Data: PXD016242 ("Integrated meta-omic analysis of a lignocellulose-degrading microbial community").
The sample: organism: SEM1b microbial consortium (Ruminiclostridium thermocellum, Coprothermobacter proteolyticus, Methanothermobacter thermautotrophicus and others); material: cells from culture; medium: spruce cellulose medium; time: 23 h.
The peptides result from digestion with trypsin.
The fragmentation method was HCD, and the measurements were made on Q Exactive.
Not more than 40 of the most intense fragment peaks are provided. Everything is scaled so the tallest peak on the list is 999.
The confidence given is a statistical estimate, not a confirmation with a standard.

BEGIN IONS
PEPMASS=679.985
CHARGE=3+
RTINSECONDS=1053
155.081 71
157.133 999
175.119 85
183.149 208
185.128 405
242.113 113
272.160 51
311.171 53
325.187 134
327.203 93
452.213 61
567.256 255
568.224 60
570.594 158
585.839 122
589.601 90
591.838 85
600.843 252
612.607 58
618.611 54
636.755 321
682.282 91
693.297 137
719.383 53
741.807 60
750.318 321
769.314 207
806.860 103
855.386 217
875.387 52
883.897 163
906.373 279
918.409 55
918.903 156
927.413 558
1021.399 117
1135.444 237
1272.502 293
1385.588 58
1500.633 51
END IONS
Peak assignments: y1 = 175.119; y5 = 567.256; y6 = 682.282; y7 = 769.314; y8 = 906.373; y9 = 1021.399; y10 = 1135.444; y10++ = 568.224; y11 = 1272.502; y11++ = 636.755; y12 = 1385.588; y12++ = 693.297; y13++ = 750.318; y14++ = 806.860; y15++ = 855.386; y16++ = 883.897; y16+++ = 589.601; y17++ = 927.413; y17+++ = 618.611; b2 = 185.128; b3 = 272.160; y13-NH3++ = 741.807; y16-NH3++ = 875.387; y17-H2O++ = 918.409; y17-NH3++ = 918.903; b4-H2O = 311.171; a2 = 157.133; int(GP) = 155.081; int(SGP) = 242.113; int(PIN) = 325.187
Possible peptides:
  ALSGPINIHNDHSDTM(+31.99)GAR | 85%
Mods: dioxidation on M16; Theoretical neutral mass: 2036.9334 Da; Intensity explained: 84%; Bonds covered: 14 of 18; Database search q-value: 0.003; Protein: Pyruvate flavodoxin/ferredoxin oxidoreductase domain protein (Cthe_2392, A3DI15); Location: 110-128; Neutral mass: 2036.933 Da; Stretches of unproven order: A1-L2, T15-A18